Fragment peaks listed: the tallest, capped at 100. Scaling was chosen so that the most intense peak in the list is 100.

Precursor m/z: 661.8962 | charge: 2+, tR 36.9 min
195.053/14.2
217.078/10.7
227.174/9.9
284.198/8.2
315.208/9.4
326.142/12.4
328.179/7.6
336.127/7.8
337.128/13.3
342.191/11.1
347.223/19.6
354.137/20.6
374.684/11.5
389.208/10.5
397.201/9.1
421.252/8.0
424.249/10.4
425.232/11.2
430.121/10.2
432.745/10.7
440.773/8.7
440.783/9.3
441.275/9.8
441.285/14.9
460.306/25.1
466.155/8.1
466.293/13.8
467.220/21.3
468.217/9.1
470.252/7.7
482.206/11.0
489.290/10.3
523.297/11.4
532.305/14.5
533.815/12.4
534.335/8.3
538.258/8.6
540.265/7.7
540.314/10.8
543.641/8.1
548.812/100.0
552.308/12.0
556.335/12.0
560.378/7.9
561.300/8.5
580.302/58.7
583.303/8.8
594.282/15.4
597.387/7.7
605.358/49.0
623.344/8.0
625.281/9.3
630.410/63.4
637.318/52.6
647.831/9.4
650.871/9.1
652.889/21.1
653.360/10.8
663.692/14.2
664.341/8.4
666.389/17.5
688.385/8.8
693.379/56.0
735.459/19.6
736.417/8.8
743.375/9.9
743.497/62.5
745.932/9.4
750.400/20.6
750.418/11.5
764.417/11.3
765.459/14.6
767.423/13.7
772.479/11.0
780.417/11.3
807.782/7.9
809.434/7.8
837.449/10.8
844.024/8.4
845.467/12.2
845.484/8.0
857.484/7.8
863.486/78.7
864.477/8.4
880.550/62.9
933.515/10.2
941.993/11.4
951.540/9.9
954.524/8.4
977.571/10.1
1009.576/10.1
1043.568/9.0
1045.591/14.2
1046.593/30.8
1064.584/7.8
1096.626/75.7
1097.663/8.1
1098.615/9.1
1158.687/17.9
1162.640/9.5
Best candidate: IISEHLAVISIK
Probability: 99%
Chemical formula: C61H107N15O17
Theoretical neutral mass: 1321.7969 Da
Mass error: -14.4 ppm
Bonds covered: 10 of 11
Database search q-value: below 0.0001
Precursor neutral mass: 1321.778 Da
Peak annotations:
y3 347.223
y4 460.306
y6 630.410
y7 743.497
y8 880.550
y8^2+ 440.783
y9 1009.576
y10 1096.626
y10^2+ 548.812
y11^2+ 605.358
b2 227.174
b5 580.302
b6 693.379
b7 764.417
b8 863.486
b10^2+ 532.305
y10-NH3^2+ 540.314
b4-H2O 425.232
b8-H2O 845.484
b10-H2O 1045.591
b10-H2O^2+ 523.297
b11-H2O 1158.687
a5 552.308
p-H2O^2+ 652.889
internal SE 217.078
internal SEH-H2O 336.127
internal SEH 354.137
internal HLAV 421.252
internal ISEH 467.220

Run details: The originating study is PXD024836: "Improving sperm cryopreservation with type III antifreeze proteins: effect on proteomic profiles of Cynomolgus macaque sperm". Recorded for this sample: organism: Macaca fascicularis; material: sperm. The digesting enzyme was trypsin. MS used: timsTOF Pro.